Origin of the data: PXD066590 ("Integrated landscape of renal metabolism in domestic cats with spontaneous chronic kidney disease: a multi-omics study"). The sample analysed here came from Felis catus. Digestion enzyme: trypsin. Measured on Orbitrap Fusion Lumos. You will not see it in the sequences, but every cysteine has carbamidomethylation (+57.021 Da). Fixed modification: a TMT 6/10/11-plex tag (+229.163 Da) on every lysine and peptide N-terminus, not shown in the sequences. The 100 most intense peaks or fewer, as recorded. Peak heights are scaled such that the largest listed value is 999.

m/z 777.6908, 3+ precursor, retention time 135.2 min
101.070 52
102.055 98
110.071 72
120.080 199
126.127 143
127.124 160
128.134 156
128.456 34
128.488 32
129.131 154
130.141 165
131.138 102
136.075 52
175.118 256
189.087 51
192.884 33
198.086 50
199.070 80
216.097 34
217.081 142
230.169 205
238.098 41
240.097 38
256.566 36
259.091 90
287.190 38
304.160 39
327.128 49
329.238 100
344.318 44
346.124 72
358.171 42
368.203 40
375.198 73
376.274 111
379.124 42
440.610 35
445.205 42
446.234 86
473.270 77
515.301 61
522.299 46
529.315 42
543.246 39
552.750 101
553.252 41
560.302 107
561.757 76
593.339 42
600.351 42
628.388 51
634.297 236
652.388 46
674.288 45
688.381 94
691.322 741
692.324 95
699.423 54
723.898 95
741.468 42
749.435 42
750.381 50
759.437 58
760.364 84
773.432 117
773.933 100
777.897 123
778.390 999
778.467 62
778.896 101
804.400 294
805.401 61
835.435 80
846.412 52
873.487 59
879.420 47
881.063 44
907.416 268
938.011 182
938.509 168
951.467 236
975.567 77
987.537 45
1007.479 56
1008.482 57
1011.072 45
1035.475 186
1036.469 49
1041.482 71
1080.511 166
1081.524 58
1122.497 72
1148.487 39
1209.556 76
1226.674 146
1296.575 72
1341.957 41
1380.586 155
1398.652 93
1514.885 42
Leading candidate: GWSMSEQSEEFIGGMAAER, almost certain, 99%
Modified residues: only the fixed ones
Calculated monoisotopic mass: 2330.0510 Da
Precursor error: -0.2 ppm
Intensity explained: 56%
Cleavages seen: 15 of 18
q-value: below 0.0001
From protein: LIM zinc-binding domain-containing protein (LIMA1, A0ABI8ABU0)
Protein's organism: Felis catus
Neutral mass: 2330.051 Da
Peak assignments: {"691.32": "y7", "804.40": "y8", "907.42": "b6", "175.12": "y1", "634.30": "y6", "951.47": "y9", "230.17": "whole tag", "120.08": "imm F", "1035.48": "b7", "1080.51": "y10", "130.14": "reporter ion", "127.12": "reporter ion", "128.13": "reporter ion", "1380.59": "b10", "129.13": "reporter ion", "126.13": "reporter ion", "217.08": "internal-SE", "560.30": "b3", "131.14": "reporter ion", "102.06": "imm E", "692.32": "y7 M+1", "259.09": "internal-EE", "446.23": "y4", "760.36": "b5-H2O", "199.07": "internal-SE-H2O", "473.27": "b2", "1209.56": "y11", "375.20": "y3", "346.12": "internal-SEE", "1122.50": "b8", "1296.58": "y12", "805.40": "y8 M+1", "1081.52": "y10 M+1", "1008.48": "a7 M+1", "1007.48": "a7", "101.07": "imm Q", "189.09": "internal-SE-CO", "198.09": "internal-QS-H2O", "1036.47": "b7 M+1", "879.42": "a6", "674.29": "y7-NH3", "358.17": "y3-NH3", "304.16": "y2", "287.19": "b1", "216.10": "internal-QS"}